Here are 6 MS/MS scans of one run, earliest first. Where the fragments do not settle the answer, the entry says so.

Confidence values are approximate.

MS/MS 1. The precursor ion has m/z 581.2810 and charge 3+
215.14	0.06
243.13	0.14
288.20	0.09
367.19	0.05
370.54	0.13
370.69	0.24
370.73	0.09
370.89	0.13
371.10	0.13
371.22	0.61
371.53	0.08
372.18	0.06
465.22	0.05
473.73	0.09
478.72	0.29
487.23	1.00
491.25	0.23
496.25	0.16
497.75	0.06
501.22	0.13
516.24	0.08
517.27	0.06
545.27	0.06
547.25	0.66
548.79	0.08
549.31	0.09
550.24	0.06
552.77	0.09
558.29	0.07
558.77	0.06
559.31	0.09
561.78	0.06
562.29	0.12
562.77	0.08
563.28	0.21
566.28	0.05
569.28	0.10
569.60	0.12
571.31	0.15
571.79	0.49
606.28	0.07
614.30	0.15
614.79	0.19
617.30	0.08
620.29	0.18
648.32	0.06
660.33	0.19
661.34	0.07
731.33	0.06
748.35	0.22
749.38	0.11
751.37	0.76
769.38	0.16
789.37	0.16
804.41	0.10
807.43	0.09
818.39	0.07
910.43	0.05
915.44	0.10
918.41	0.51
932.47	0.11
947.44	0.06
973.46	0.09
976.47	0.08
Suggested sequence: EDLRPSAPQQEGEASK
How sure: probable, 90%
Intensity explained: 37% | Bonds covered: 6 of 15 | Protein: Gamma-synuclein (SNCG, O76070) | Neutral mass: 1740.821 Da
Labelled peaks:
215.14	0.06 <n/a>
243.13	0.14 <n/a>
288.20	0.09 <n/a>
367.19	0.05 <n/a>
370.54	0.13 <n/a>
370.69	0.24 <n/a>
370.73	0.09 <n/a>
370.89	0.13 <n/a>
371.10	0.13 <n/a>
371.22	0.61 <n/a>
371.53	0.08 <n/a>
372.18	0.06 <n/a>
465.22	0.05 <n/a>
473.73	0.09 <n/a>
478.72	0.29 <y9-NH3 2+>
487.23	1.00 <y9 2+>
491.25	0.23 <y5>
496.25	0.16 <b4-H2O>
497.75	0.06 <b9 2+>
501.22	0.13 <n/a>
516.24	0.08 <n/a>
517.27	0.06 <n/a>
545.27	0.06 <n/a>
547.25	0.66 <n/a>
548.79	0.08 <n/a>
549.31	0.09 <n/a>
550.24	0.06 <n/a>
552.77	0.09 <b10-H2O 2+>
558.29	0.07 <n/a>
558.77	0.06 <n/a>
559.31	0.09 <n/a>
561.78	0.06 <b10 2+>
562.29	0.12 <n/a>
562.77	0.08 <n/a>
563.28	0.21 <n/a>
566.28	0.05 <n/a>
569.28	0.10 <n/a>
569.60	0.12 <n/a>
571.31	0.15 <n/a>
571.79	0.49 <n/a>
606.28	0.07 <y12-NH3 2+>
614.30	0.15 <n/a>
614.79	0.19 <y12 2+>
617.30	0.08 <b11-H2O 2+>
620.29	0.18 <y6>
648.32	0.06 <n/a>
660.33	0.19 <n/a>
661.34	0.07 <n/a>
731.33	0.06 <y7-NH3>
748.35	0.22 <y7>
749.38	0.11 <y14 2+>
751.37	0.76 <b7-H2O>
769.38	0.16 <b7>
789.37	0.16 <n/a>
804.41	0.10 <n/a>
807.43	0.09 <n/a>
818.39	0.07 <n/a>
910.43	0.05 <n/a>
915.44	0.10 <n/a>
918.41	0.51 <n/a>
932.47	0.11 <n/a>
947.44	0.06 <n/a>
973.46	0.09 <y9>
976.47	0.08 <n/a>

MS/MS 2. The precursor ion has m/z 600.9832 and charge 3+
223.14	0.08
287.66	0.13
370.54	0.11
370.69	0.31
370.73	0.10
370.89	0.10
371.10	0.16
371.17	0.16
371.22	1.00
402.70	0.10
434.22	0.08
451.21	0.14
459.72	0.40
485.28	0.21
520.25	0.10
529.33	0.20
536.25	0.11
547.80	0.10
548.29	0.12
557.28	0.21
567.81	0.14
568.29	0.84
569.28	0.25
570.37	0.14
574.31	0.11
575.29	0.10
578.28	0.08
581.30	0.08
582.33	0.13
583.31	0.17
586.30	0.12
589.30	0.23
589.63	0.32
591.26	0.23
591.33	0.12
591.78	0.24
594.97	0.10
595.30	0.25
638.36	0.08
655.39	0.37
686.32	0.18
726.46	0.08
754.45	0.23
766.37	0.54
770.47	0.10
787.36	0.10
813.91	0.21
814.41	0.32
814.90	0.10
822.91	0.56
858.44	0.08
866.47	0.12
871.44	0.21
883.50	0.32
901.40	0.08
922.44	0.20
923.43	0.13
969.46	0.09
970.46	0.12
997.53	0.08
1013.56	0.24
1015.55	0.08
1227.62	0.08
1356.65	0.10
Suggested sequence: RLSQIGVENTEENRR
How sure: secure, 99%
Intensity explained: 42% | Bonds covered: 10 of 14 | Protein: Fructose-bisphosphate aldolase C (ALDOC, P09972) | Neutral mass: 1799.928 Da
Labelled peaks:
223.14	0.08 <y3 2+>
287.66	0.13 <y4 2+>
370.54	0.11 <n/a>
370.69	0.31 <n/a>
370.73	0.10 <n/a>
370.89	0.10 <n/a>
371.10	0.16 <n/a>
371.17	0.16 <n/a>
371.22	1.00 <n/a>
402.70	0.10 <y6 2+>
434.22	0.08 <n/a>
451.21	0.14 <y7-NH3 2+>
459.72	0.40 <y7 2+>
485.28	0.21 <b4>
520.25	0.10 <n/a>
529.33	0.20 <n/a>
536.25	0.11 <n/a>
547.80	0.10 <n/a>
548.29	0.12 <n/a>
557.28	0.21 <y4-NH3>
567.81	0.14 <n/a>
568.29	0.84 <n/a>
569.28	0.25 <n/a>
570.37	0.14 <n/a>
574.31	0.11 <y4>
575.29	0.10 <n/a>
578.28	0.08 <n/a>
581.30	0.08 <n/a>
582.33	0.13 <n/a>
583.31	0.17 <n/a>
586.30	0.12 <n/a>
589.30	0.23 <n/a>
589.63	0.32 <n/a>
591.26	0.23 <n/a>
591.33	0.12 <n/a>
591.78	0.24 <n/a>
594.97	0.10 <prec-H2O 3+>
595.30	0.25 <prec-NH3 3+>
638.36	0.08 <b6-NH3>
655.39	0.37 <b6>
686.32	0.18 <y5-NH3>
726.46	0.08 <a7>
754.45	0.23 <b7>
766.37	0.54 <y13 2+>
770.47	0.10 <n/a>
787.36	0.10 <y6-NH3>
813.91	0.21 <b14 2+>
814.41	0.32 <y14-NH3 2+>
814.90	0.10 <n/a>
822.91	0.56 <y14 2+>
858.44	0.08 <n/a>
866.47	0.12 <b8-NH3>
871.44	0.21 <n/a>
883.50	0.32 <b8>
901.40	0.08 <y7-NH3>
922.44	0.20 <n/a>
923.43	0.13 <n/a>
969.46	0.09 <n/a>
970.46	0.12 <n/a>
997.53	0.08 <b9>
1013.56	0.24 <n/a>
1015.55	0.08 <n/a>
1227.62	0.08 <b11>
1356.65	0.10 <b12>

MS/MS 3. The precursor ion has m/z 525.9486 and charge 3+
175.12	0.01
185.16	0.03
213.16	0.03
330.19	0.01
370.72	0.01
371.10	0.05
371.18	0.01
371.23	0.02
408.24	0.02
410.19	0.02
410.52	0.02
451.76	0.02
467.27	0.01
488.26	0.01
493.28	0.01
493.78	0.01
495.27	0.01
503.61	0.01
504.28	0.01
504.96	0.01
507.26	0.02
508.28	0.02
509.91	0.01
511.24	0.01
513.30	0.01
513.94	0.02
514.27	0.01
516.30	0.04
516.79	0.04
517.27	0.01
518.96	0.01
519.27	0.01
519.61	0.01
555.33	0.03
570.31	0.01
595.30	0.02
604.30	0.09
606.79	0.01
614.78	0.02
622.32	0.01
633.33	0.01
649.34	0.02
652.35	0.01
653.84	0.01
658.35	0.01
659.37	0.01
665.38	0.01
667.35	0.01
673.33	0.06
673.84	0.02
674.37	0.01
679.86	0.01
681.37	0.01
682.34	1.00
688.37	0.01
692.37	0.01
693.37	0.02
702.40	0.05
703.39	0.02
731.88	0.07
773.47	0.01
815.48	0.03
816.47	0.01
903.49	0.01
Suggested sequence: LVGVFHTEYGALNR
How sure: probable, 90%
Intensity explained: 59% | Bonds covered: 6 of 13 | Protein: Protein NipSnap homolog 3A (NIPSNAP3A, Q9UFN0) | Neutral mass: 1574.824 Da
Labelled peaks:
175.12	0.01 <y1>
185.16	0.03 <a2>
213.16	0.03 <b2>
330.19	0.01 <n/a>
370.72	0.01 <n/a>
371.10	0.05 <n/a>
371.18	0.01 <n/a>
371.23	0.02 <n/a>
408.24	0.02 <n/a>
410.19	0.02 <n/a>
410.52	0.02 <n/a>
451.76	0.02 <n/a>
467.27	0.01 <n/a>
488.26	0.01 <n/a>
493.28	0.01 <n/a>
493.78	0.01 <n/a>
495.27	0.01 <n/a>
503.61	0.01 <n/a>
504.28	0.01 <n/a>
504.96	0.01 <n/a>
507.26	0.02 <n/a>
508.28	0.02 <n/a>
509.91	0.01 <n/a>
511.24	0.01 <n/a>
513.30	0.01 <n/a>
513.94	0.02 <n/a>
514.27	0.01 <n/a>
516.30	0.04 <n/a>
516.79	0.04 <n/a>
517.27	0.01 <n/a>
518.96	0.01 <n/a>
519.27	0.01 <n/a>
519.61	0.01 <n/a>
555.33	0.03 <n/a>
570.31	0.01 <n/a>
595.30	0.02 <y10-H2O 2+>
604.30	0.09 <y10 2+>
606.79	0.01 <n/a>
614.78	0.02 <n/a>
622.32	0.01 <n/a>
633.33	0.01 <n/a>
649.34	0.02 <n/a>
652.35	0.01 <n/a>
653.84	0.01 <y11 2+>
658.35	0.01 <n/a>
659.37	0.01 <n/a>
665.38	0.01 <n/a>
667.35	0.01 <n/a>
673.33	0.06 <y12-H2O 2+>
673.84	0.02 <n/a>
674.37	0.01 <n/a>
679.86	0.01 <n/a>
681.37	0.01 <n/a>
682.34	1.00 <y12 2+>
688.37	0.01 <n/a>
692.37	0.01 <n/a>
693.37	0.02 <y6>
702.40	0.05 <n/a>
703.39	0.02 <n/a>
731.88	0.07 <y13 2+>
773.47	0.01 <n/a>
815.48	0.03 <n/a>
816.47	0.01 <n/a>
903.49	0.01 <n/a>

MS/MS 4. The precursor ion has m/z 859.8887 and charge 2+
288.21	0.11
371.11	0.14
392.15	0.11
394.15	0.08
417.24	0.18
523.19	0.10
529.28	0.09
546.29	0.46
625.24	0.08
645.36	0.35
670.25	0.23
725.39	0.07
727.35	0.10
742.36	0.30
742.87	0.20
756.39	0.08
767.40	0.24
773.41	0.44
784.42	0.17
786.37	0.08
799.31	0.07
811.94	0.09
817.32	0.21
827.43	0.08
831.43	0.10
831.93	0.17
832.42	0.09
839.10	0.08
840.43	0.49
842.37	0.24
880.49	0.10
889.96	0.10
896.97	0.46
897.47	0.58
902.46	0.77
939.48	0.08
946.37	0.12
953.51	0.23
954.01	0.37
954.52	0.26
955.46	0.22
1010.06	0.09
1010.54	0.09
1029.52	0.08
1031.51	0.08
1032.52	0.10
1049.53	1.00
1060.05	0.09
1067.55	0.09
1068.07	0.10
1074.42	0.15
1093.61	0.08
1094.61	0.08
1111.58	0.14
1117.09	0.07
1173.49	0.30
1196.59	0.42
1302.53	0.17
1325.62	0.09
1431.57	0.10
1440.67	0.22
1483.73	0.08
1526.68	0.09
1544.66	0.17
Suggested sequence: FMDEFFEQVEEIR
How sure: secure, 99%
Intensity explained: 47% | Bonds covered: 11 of 12 | Neutral mass: 1717.763 Da
Labelled peaks:
288.21	0.11 <n/a>
371.11	0.14 <n/a>
392.15	0.11 <n/a>
394.15	0.08 <b3>
417.24	0.18 <y3>
523.19	0.10 <b4>
529.28	0.09 <n/a>
546.29	0.46 <y4>
625.24	0.08 <n/a>
645.36	0.35 <y5>
670.25	0.23 <b5>
725.39	0.07 <n/a>
727.35	0.10 <n/a>
742.36	0.30 <n/a>
742.87	0.20 <n/a>
756.39	0.08 <y6-NH3>
767.40	0.24 <n/a>
773.41	0.44 <y6>
784.42	0.17 <n/a>
786.37	0.08 <n/a>
799.31	0.07 <b6-H2O>
811.94	0.09 <n/a>
817.32	0.21 <b6>
827.43	0.08 <n/a>
831.43	0.10 <n/a>
831.93	0.17 <n/a>
832.42	0.09 <n/a>
839.10	0.08 <n/a>
840.43	0.49 <n/a>
842.37	0.24 <n/a>
880.49	0.10 <n/a>
889.96	0.10 <n/a>
896.97	0.46 <n/a>
897.47	0.58 <n/a>
902.46	0.77 <y7>
939.48	0.08 <n/a>
946.37	0.12 <b7>
953.51	0.23 <n/a>
954.01	0.37 <n/a>
954.52	0.26 <n/a>
955.46	0.22 <n/a>
1010.06	0.09 <n/a>
1010.54	0.09 <n/a>
1029.52	0.08 <n/a>
1031.51	0.08 <y8-H2O>
1032.52	0.10 <y8-H2O iso1>
1049.53	1.00 <y8>
1060.05	0.09 <n/a>
1067.55	0.09 <n/a>
1068.07	0.10 <n/a>
1074.42	0.15 <b8>
1093.61	0.08 <n/a>
1094.61	0.08 <n/a>
1111.58	0.14 <n/a>
1117.09	0.07 <n/a>
1173.49	0.30 <b9>
1196.59	0.42 <y9>
1302.53	0.17 <b10>
1325.62	0.09 <y10>
1431.57	0.10 <b11>
1440.67	0.22 <y11>
1483.73	0.08 <n/a>
1526.68	0.09 <n/a>
1544.66	0.17 <b12>

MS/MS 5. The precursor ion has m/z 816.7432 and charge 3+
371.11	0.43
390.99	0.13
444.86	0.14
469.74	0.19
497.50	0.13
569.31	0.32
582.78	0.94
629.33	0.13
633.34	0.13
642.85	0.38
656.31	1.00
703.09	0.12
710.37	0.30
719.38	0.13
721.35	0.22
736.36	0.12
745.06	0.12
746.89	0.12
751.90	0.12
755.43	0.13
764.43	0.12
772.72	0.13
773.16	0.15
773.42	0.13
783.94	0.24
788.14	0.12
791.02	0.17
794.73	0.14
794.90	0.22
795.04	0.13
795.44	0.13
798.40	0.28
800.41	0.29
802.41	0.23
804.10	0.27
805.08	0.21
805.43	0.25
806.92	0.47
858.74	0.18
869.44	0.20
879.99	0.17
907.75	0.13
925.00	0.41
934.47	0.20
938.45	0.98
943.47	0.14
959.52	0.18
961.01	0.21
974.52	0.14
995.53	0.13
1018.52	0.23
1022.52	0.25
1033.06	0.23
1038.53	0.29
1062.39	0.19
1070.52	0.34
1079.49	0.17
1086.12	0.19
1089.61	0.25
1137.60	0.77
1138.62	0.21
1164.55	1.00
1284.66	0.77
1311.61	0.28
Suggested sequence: ILVHGFQNEVFPEPMFTWTR
How sure: probable, 90%
Intensity explained: 45% | Bonds covered: 7 of 19 | Protein: Immunoglobulin superfamily member 21 (IGSF21, Q96ID5) | Neutral mass: 2447.208 Da
Labelled peaks:
371.11	0.43 <n/a>
390.99	0.13 <n/a>
444.86	0.14 <n/a>
469.74	0.19 <y7 2+>
497.50	0.13 <n/a>
569.31	0.32 <b10 2+>
582.78	0.94 <y9 2+>
629.33	0.13 <n/a>
633.34	0.13 <n/a>
642.85	0.38 <b11 2+>
656.31	1.00 <y10 2+>
703.09	0.12 <n/a>
710.37	0.30 <y5>
719.38	0.13 <n/a>
721.35	0.22 <n/a>
736.36	0.12 <n/a>
745.06	0.12 <n/a>
746.89	0.12 <b13-H2O 2+>
751.90	0.12 <n/a>
755.43	0.13 <n/a>
764.43	0.12 <n/a>
772.72	0.13 <n/a>
773.16	0.15 <n/a>
773.42	0.13 <n/a>
783.94	0.24 <n/a>
788.14	0.12 <n/a>
791.02	0.17 <n/a>
794.73	0.14 <n/a>
794.90	0.22 <n/a>
795.04	0.13 <n/a>
795.44	0.13 <b7>
798.40	0.28 <n/a>
800.41	0.29 <n/a>
802.41	0.23 <n/a>
804.10	0.27 <n/a>
805.08	0.21 <n/a>
805.43	0.25 <n/a>
806.92	0.47 <n/a>
858.74	0.18 <n/a>
869.44	0.20 <n/a>
879.99	0.17 <n/a>
907.75	0.13 <n/a>
925.00	0.41 <n/a>
934.47	0.20 <b16-H2O 2+>
938.45	0.98 <y7>
943.47	0.14 <b16 2+>
959.52	0.18 <n/a>
961.01	0.21 <n/a>
974.52	0.14 <n/a>
995.53	0.13 <n/a>
1018.52	0.23 <n/a>
1022.52	0.25 <n/a>
1033.06	0.23 <n/a>
1038.53	0.29 <b9>
1062.39	0.19 <n/a>
1070.52	0.34 <n/a>
1079.49	0.17 <n/a>
1086.12	0.19 <n/a>
1089.61	0.25 <n/a>
1137.60	0.77 <b10>
1138.62	0.21 <n/a>
1164.55	1.00 <y9>
1284.66	0.77 <b11>
1311.61	0.28 <y10>

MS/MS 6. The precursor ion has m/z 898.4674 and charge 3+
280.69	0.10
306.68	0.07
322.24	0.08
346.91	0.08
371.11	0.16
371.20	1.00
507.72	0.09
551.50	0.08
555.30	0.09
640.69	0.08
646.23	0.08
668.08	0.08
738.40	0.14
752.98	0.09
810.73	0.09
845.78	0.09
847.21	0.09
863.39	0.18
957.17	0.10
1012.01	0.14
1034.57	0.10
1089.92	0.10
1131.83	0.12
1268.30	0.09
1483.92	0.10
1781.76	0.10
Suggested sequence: unidentified
Neutral mass: 2692.380 Da

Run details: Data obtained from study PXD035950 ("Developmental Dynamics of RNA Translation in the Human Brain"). Derived from Homo sapiens. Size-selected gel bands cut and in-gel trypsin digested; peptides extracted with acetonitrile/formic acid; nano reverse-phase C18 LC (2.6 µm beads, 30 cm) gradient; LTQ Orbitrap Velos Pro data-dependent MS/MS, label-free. Experimental condition: material: cerebral cortex; time: adult. Enzymatic digestion was performed using trypsin. Recorded with CID fragmentation (instrument: LTQ Orbitrap Velos).